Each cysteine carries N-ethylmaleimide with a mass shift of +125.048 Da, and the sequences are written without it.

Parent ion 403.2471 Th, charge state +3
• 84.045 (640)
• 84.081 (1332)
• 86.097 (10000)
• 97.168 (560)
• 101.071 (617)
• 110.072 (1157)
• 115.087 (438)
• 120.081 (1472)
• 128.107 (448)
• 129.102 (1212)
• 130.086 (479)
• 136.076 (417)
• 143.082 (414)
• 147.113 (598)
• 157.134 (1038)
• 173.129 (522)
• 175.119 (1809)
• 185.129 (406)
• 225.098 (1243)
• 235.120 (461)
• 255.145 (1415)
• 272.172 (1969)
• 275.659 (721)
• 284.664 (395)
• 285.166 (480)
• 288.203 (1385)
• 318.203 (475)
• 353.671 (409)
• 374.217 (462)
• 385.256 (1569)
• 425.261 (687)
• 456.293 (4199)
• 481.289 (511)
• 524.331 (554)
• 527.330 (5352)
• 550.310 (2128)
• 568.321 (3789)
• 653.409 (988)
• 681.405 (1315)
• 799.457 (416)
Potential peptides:
1. QRPVSIAALPR | 0.99
Modifications: none
Theoretical neutral mass: 1206.7197 Da
Precursor mass error: -0.2 ppm
Bond coverage: 8 of 10
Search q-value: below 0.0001
Observed mass: 1206.719 Da
Stretches of unproven order: Q1-R2, P3-V4
Peak labels: 84.045 [Q-NH3 immonium] | 86.097 [L/I immonium] | 101.071 [a1] | 115.087 [internal-AA-CO] | 143.082 [internal-AA] | 157.134 [internal-IA-CO] | 175.119 [y1] | 185.129 [internal-IA] | 255.145 [y2-NH3] | 272.172 [y2] | 275.659 [b5-H2O++] | 284.664 [b5++] | 285.166 [b2] | 385.256 [y3] | 456.293 [y4] | 481.289 [b4] | 527.330 [y5] | 550.310 [b5-H2O] | 568.321 [b5] | 653.409 [a6] | 681.405 [b6]

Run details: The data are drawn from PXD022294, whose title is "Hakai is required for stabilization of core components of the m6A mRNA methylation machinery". The sample is from Drosophila melanogaster. The sample: strain: S2R+; material: cells; genotype: control knockdown (lacZ dsRNA). Protease: trypsin. Mass spectrometer Q Exactive Plus, fragmentation HCD.